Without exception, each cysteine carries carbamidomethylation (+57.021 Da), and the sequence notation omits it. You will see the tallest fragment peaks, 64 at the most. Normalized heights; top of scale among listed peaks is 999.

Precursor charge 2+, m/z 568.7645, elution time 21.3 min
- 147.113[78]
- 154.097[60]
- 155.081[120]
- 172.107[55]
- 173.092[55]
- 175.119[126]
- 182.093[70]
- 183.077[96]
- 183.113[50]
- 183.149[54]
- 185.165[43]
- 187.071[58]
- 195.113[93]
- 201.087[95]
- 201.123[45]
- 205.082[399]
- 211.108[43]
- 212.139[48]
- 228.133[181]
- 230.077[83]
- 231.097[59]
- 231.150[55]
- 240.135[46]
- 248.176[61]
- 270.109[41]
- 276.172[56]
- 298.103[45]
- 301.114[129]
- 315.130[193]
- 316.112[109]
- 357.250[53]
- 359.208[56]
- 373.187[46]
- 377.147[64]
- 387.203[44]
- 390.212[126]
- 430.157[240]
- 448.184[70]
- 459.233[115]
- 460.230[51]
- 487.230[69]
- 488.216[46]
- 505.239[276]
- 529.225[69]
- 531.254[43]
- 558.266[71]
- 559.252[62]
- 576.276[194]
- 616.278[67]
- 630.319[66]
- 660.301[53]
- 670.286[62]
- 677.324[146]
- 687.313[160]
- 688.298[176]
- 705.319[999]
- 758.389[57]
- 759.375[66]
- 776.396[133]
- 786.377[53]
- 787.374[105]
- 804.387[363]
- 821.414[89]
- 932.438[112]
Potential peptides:
- KFNDAEVQAD (confident)
PTMs: none | Precursor mass error: -0.1 ppm | Matched intensity: 70% | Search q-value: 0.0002 | Protein: Heat shock 70 kDa protein (MMYC01_202034, A0A175WDC7) | Residues: 75-84 | Protein's organism: Madurella mycetomatis | Stretches of unproven order: K1-F2, A9-D10
Assignments:
internal-AE-28	173.092
internal-AE-18	183.077
y2-18	187.071
internal-AE	201.087
y2	205.082
internal-VQ	228.133
internal-ND	230.077
a2	248.176
b2	276.172
internal-NDA	301.114
y3-18	315.130
y3-17	316.112
b3-17	373.187
internal-FND	377.147
b3	390.212
internal-NDAE	430.157
internal-FNDA	448.184
b4-18	487.230
b4-17	488.216
b4	505.239
b5-18	558.266
b5-17	559.252
b5	576.276
a6	677.324
b6-18	687.313
b6-17	688.298
b6	705.319
a7	776.396
b7-18	786.377
b7	804.387
b8	932.438

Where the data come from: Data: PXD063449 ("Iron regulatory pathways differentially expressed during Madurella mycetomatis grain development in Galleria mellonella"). Derived from Madurella mycetomatis. Sample details: strain: MM55; material: mycelia; treatment: iron limitation; time: 7 days; medium: iron-deplete yeast nitrogen base with glucose and glutamine, pH 6.5; extract: SDS lysate, FASP tryptic digest. Proteolysis: trypsin. Acquisition details: instrument Q Exactive, fragmentation HCD.